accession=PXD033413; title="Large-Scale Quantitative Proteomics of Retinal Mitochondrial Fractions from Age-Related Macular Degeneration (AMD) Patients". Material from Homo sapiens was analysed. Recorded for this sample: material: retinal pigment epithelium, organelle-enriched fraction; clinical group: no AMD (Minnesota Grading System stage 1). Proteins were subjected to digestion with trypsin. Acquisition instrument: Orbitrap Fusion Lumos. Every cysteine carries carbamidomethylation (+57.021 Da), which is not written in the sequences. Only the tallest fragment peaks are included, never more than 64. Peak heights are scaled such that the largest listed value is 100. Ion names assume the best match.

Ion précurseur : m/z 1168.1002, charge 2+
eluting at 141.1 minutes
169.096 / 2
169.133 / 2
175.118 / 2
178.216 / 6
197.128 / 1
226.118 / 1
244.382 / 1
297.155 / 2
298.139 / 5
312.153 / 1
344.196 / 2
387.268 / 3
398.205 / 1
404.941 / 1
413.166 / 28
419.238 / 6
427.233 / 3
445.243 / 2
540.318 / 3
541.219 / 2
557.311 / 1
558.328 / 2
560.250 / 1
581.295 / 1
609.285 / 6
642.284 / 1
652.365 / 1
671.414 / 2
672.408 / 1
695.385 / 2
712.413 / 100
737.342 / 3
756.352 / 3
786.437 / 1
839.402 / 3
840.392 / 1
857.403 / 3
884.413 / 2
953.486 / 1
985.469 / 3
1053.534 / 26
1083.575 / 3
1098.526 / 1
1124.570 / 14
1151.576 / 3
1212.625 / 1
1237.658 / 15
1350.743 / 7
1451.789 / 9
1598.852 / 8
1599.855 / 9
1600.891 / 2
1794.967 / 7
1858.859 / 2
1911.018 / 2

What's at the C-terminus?
Arginine, written R.

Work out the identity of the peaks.
y1+ +R 175.118, y3+ +PF 419.238, y6+ +PPV 712.413, y9+ +PED 1053.534, y10+ +A 1124.570, y11+ +L 1237.658, y12+ +I 1350.743, y13+ +T 1451.789, y14+ +F 1598.852, y16+ +PV 1794.967, b3+ +GAP 226.118, b4+ +A 297.155, b6+ +ED 541.219, b8+ +PV 737.342, b9+ +F 884.413, b10+ +T 985.469, y6-NH3+ 695.385, AP internal 169.096, PV-CO internal 169.133, PV internal 197.128, PAE internal 298.139, DPV internal 312.153, PVF internal 344.196, PAED internal 413.166, PVFT internal 445.243, PVFTI internal 558.328, PAEDPV internal 609.285, PVFTIL internal 671.414, y14+ isotope 1599.855

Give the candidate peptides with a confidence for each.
{"GAPAEDPVFTILAPEDPPVPFR": "secure"}

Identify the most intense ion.
Ion y6+ is the peak at m/z 712.413: the last 6 residues (PPVPFR), charge 1+.

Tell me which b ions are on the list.
b3, b4, b6, b8, b9 and b10.

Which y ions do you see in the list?
y1, y3, y6, y9, y10, y11, y12, y13, y14 and y16.